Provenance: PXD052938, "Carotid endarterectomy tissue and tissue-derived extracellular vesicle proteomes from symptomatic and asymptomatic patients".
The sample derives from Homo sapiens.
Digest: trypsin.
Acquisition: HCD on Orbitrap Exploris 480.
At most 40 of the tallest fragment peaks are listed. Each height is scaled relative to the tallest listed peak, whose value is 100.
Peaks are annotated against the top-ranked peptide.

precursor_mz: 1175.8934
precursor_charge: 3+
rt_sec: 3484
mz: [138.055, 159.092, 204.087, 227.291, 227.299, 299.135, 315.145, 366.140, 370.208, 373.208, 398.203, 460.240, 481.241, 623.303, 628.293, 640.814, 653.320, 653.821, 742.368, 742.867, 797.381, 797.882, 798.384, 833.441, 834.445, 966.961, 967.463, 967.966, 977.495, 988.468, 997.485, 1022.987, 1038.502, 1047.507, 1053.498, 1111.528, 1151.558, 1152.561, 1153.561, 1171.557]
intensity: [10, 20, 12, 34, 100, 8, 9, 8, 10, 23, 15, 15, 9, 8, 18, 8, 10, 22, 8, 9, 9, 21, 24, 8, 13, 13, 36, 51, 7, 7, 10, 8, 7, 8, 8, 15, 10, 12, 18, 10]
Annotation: no assignments
Interpretation: not identified
Measured neutral mass: 3524.658 Da